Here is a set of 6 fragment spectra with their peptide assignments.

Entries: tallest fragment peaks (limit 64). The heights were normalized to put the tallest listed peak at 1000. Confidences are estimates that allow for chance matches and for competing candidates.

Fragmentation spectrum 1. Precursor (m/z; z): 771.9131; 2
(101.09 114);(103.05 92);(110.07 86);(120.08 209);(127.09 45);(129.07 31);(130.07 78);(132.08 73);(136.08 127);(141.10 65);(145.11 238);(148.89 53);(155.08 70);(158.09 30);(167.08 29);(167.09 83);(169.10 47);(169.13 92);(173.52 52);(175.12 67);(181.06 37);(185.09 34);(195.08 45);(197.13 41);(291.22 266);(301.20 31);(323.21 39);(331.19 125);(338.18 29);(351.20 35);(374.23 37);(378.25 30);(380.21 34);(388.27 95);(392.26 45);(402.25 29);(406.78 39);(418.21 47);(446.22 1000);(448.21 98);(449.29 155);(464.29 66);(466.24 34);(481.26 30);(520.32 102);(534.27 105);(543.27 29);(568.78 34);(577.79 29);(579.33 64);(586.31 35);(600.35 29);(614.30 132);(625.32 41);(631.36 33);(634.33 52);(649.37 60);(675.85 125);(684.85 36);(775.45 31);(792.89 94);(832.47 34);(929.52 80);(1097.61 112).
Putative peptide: [+144.1021]-WDPAPGPVLQYR - 99%
Precursor mass error: +0.3 ppm; From protein: Collagen alpha-1(XII) chain (COL12A1, Q99715); Position in protein: 1954-1965; Protein's organism: Homo sapiens; Measured neutral mass: 1541.812 Da
Matched peaks:
175.12	y1
338.18	y2
466.24	y3
579.33	y4
775.45	y6
832.47	y7
929.52	y8
1097.61	y10
331.19	b1
446.22	b2
543.27	b3
614.30	b4
158.09	y1-17
586.31	a4
351.20	int. PGPV
464.29	int. PGPVL
136.08	imm Y
145.11	whole tag

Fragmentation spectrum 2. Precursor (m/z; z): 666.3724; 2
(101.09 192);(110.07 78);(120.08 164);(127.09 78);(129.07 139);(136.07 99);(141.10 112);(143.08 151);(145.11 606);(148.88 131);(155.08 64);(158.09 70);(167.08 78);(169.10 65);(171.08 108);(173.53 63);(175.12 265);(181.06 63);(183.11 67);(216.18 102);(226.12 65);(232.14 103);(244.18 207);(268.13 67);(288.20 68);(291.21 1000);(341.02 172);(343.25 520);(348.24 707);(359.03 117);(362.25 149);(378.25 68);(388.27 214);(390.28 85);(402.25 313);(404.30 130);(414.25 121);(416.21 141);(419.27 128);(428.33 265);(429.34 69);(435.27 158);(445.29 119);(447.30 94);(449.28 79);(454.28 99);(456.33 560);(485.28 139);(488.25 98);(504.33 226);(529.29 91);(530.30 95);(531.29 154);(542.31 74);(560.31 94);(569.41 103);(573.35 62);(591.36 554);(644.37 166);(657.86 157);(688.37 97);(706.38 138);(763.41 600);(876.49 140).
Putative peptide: [+144.1021]-SLSQQIENIR - 90%
Precursor mass error: -1.8 ppm; From protein: Collagen alpha-1(I) chain (COL1A1, P02452); Position in protein: 1237-1246; Protein's organism: Homo sapiens; Measured neutral mass: 1330.730 Da
Matched peaks:
175.12	y1
288.20	y2
402.25	y3
531.29	y4
644.37	y5
232.14	b1
560.31	b4
688.37	b5
158.09	y1-17
414.25	b3-18
542.31	b4-18
657.86	precursor-17^2
145.11	whole tag

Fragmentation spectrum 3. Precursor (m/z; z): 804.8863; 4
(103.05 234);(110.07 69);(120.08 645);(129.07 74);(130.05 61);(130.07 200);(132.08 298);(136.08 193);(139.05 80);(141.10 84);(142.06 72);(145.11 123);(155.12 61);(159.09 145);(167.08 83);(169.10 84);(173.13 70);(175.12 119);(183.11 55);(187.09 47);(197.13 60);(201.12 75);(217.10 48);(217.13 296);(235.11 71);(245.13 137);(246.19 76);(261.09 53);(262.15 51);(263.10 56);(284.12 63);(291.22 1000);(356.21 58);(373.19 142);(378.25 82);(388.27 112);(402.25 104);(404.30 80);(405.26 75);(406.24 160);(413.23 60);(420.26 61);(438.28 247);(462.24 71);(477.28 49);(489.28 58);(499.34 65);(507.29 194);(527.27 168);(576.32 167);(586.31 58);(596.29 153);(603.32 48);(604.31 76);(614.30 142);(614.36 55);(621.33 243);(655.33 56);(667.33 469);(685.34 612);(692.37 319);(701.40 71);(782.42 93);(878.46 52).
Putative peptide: [+144.1021]-GPGGNSAPFQLQMFDIVC[+57.0215]STSWANTDK[+144.1021] - 90%
Precursor mass error: -3.1 ppm; From protein: Collagen alpha-1(XIV) chain (COL14A1, Q05707); Position in protein: 1405-1431; Protein's organism: Homo sapiens; Measured neutral mass: 3215.516 Da
Matched peaks:
291.22	y1
406.24	y2
507.29	y3
621.33	y4
692.37	y5
878.46	y6
356.21	b3
413.23	b4
527.27	b5
614.30	b6
685.34	b7
489.28	y3-18
603.32	y4-18
604.31	y4-17
596.29	b6-18
667.33	b7-18
586.31	a6
141.10	int. AP-28
169.10	int. AP
217.13	int. PF-28
235.11	int. FD-28
245.13	int. PF
263.10	int. FD
373.19	int. PFQ
120.08	imm F
159.09	imm W
145.11	whole tag

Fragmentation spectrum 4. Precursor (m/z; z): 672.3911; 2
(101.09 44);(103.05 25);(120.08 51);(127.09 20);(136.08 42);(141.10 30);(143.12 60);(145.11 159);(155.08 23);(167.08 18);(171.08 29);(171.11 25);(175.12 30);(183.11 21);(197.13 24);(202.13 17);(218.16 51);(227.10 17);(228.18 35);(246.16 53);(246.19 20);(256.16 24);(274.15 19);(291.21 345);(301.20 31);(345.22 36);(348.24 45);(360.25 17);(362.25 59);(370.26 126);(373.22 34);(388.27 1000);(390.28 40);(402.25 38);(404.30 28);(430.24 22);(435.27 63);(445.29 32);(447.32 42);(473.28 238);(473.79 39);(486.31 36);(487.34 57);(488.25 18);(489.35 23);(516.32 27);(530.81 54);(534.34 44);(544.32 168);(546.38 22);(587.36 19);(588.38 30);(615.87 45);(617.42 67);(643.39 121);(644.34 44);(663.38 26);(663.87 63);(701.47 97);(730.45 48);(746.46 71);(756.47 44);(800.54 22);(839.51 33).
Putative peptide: [+42.0106]-AGLNSLEAVK[+144.1021]R - 90%
Precursor mass error: -1.0 ppm; From protein: Tropomyosin alpha-4 chain (TPM4, P67936); Position in protein: 2-12; Protein's organism: Homo sapiens; Measured neutral mass: 1342.768 Da
Matched peaks:
175.12	y1
447.32	y2
546.38	y3
617.42	y4
746.46	y5
473.79	y7^2
530.81	y8^2
587.36	y9^2
615.87	y10^2
171.08	b2
256.16	a3
663.38	precursor-18^2
663.87	precursor-17^2
145.11	whole tag

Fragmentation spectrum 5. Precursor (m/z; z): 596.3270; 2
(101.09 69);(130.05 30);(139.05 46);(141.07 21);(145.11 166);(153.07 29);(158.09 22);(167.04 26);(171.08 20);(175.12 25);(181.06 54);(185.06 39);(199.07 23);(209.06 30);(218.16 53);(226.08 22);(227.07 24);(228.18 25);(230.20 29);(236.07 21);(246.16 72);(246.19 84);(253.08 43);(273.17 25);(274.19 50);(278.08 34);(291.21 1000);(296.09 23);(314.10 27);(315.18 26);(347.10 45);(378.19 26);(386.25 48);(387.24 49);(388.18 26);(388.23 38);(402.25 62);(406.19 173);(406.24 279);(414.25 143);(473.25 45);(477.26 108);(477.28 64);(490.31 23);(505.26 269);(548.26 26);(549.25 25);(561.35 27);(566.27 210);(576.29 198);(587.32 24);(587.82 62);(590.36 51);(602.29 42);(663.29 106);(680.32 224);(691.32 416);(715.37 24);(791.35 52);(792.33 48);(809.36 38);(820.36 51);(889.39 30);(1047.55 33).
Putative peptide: [+144.1021]-QAEEIGEK[+144.1021] - 98%
Precursor mass error: +0.7 ppm; From protein: Plectin (PLEC, Q15149); Position in protein: 2546-2553; Protein's organism: Homo sapiens; Measured neutral mass: 1190.639 Da
Matched peaks:
291.21	y1
477.28	y3
590.36	y4
273.17	b1
473.25	b3
602.29	b4
715.37	b5
274.19	y1-17
402.25	y2-18
587.32	precursor-18^2
587.82	precursor-17^2
145.11	whole tag

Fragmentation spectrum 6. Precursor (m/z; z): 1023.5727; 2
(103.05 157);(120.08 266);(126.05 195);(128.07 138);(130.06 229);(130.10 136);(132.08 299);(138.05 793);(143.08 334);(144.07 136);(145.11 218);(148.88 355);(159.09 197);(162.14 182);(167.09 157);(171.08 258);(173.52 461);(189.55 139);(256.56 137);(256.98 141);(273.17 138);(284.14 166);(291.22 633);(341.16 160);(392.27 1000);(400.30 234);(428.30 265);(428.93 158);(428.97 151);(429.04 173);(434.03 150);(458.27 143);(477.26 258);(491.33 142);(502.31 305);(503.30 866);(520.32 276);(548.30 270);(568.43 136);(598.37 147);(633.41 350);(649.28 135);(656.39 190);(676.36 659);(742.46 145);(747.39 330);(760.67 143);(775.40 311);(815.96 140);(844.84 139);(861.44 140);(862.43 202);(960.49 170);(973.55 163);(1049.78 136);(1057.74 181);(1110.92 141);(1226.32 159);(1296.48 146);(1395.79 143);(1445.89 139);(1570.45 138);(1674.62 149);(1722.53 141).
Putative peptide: [+144.1021]-QFGAQANVIGPWIQTK[+144.1021] - 99%
Precursor mass error: +0.3 ppm; From protein: Alpha-actinin-1 (ACTN1, P12814); Position in protein: 634-649; Protein's organism: Homo sapiens; Measured neutral mass: 2045.131 Da
Matched peaks:
291.22	y1
392.27	y2
520.32	y3
633.41	y4
973.55	y7
273.17	b1
477.26	b3
548.30	b4
676.36	b5
747.39	b6
861.44	b7
502.31	y3-18
503.30	y3-17
341.16	int. GPW
120.08	imm F
159.09	imm W

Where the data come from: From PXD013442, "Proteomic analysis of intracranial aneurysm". Taxonomy: Homo sapiens. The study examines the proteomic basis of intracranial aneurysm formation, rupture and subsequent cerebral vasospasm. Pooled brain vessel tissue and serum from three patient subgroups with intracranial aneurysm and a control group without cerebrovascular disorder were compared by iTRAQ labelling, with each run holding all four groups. Pooled tissue disrupted in liquid nitrogen, lysed in 0.5% SDS/100 mM TEAB, BCA assay; serum pooled and depleted with MARS-14 column; iTRAQ labelling; LC-MS/MS on LTQ Orbitrap. Protease used: trypsin. Peptides were fragmented with HCD and the spectra were recorded on LTQ Orbitrap.